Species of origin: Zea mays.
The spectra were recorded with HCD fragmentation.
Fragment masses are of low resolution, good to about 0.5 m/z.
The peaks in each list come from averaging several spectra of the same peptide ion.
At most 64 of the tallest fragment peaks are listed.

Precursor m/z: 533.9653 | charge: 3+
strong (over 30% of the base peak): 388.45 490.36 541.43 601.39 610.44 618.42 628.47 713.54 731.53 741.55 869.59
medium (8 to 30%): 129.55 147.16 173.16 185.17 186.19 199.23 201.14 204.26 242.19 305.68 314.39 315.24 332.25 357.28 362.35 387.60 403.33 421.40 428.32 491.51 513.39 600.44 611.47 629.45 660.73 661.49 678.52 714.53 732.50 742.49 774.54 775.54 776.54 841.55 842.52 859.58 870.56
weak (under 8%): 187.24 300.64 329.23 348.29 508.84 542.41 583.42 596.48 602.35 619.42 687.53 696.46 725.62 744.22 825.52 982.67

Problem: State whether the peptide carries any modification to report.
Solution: None.

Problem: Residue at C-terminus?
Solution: The residue is lysine (K).

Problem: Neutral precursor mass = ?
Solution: Taking the proton mass 1.00728 off the m/z and then multiplying by 3 gives 1598.874 Da.

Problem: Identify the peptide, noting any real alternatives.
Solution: RAEALSLQLQSAQGK
Chance of being right: 0.99
Alternative assignments: nothing close

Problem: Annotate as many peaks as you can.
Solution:
147.16 y1
204.26 y2
332.25 y3
403.33 y4
490.36 y5
618.42 y6
731.53 y7
859.58 y8
357.28 b3
428.32 b4
541.43 b5
628.47 b6
741.55 b7
869.59 b8
982.67 b9
601.39 y6-NH3
842.52 y8-NH3
421.40 y8-H2O 2+
610.44 b6-H2O
362.35 b7-H2O 2+
329.23 a3
513.39 a5
600.44 y6-H2O or a6
841.55 y8-H2O or a8
491.51 y5 isotope
542.41 b5 isotope
602.35 y6-NH3 isotope
619.42 y6 isotope
629.45 b6 isotope
732.50 y7 isotope
742.49 b7 isotope
870.56 b8 isotope

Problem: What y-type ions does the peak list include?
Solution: y1, y2, y3, y4, y5, y6, y7 and y8.

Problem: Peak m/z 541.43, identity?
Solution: m/z 541.43 is due to b5, that is, the first 5 residues (RAEAL), charge 1+.

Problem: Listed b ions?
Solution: b3, b4, b5, b6, b7, b8 and b9.